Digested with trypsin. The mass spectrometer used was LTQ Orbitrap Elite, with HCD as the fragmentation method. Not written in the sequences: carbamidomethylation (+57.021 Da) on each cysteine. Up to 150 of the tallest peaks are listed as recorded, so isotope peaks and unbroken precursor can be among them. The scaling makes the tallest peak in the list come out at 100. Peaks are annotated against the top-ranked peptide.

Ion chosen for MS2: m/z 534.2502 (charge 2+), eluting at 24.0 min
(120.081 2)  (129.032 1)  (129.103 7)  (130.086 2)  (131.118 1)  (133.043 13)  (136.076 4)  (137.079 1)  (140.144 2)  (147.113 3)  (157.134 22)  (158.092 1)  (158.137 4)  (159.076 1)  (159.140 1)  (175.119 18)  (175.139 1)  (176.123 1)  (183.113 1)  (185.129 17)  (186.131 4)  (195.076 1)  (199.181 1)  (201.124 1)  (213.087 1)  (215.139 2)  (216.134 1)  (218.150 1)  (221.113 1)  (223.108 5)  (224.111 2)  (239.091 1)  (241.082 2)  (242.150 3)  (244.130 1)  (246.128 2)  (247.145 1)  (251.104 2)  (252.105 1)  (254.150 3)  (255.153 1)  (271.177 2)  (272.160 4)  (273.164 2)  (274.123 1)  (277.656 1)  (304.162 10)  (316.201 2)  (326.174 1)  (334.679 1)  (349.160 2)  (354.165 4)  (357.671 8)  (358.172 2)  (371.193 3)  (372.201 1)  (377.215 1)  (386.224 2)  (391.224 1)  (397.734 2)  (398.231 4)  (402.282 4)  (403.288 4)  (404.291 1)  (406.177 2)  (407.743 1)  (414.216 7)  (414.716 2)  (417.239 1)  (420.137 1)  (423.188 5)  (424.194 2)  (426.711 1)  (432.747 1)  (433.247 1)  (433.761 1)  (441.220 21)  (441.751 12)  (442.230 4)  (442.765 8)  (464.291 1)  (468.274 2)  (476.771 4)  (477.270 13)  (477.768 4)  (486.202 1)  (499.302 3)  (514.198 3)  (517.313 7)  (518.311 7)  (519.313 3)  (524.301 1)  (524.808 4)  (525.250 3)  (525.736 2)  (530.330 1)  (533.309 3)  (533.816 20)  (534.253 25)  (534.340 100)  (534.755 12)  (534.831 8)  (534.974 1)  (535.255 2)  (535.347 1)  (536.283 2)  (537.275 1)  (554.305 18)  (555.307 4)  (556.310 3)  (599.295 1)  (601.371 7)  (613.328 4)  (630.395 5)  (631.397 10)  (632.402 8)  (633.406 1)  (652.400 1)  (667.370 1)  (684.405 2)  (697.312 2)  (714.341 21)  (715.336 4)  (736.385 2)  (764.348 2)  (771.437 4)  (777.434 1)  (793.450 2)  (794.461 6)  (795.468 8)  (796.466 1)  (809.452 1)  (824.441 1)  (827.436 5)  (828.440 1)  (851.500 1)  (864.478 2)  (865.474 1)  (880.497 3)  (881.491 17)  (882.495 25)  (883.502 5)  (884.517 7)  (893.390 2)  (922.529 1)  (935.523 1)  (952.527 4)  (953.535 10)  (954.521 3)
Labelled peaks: y1 (175.119), y2 (304.162), y3 (441.220), y4 (554.305), y4 2+ (277.656), y5 (714.341), y5 2+ (357.671), y6 (827.436), y6 2+ (414.216), b2 (241.082), b3 (354.165), b4 (514.198), b6 (764.348), b7 (893.390), y1-NH3 (158.092), y4-NH3 (537.275), y5-NH3 (697.312), y5-NH3 2+ (349.160), a2 (213.087), a3 (326.174), a4 (486.202), p-H2O 2+ (525.250), p-NH3 2+ (525.736), p 2+ (534.253), imm. C(cam) (133.043), y1 13C (176.123), y5 2+ 13C (358.172), y6 2+ 13C (414.716), p 2+ 13C (534.755), p 2+ 13C2 (535.255), y4 13C (555.307), y4 13C2 (556.310), y6 13C (828.440)
Candidate peptides:
1. (pyro)-QELCLHER (confident, 99%)
Modified residues: cyclisation to pyroglutamate on the N-terminus | Share of listed intensity explained: 28% | Backbone bonds with an ion: 6 of 7 | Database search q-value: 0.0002 | Neutral mass: 1066.486 Da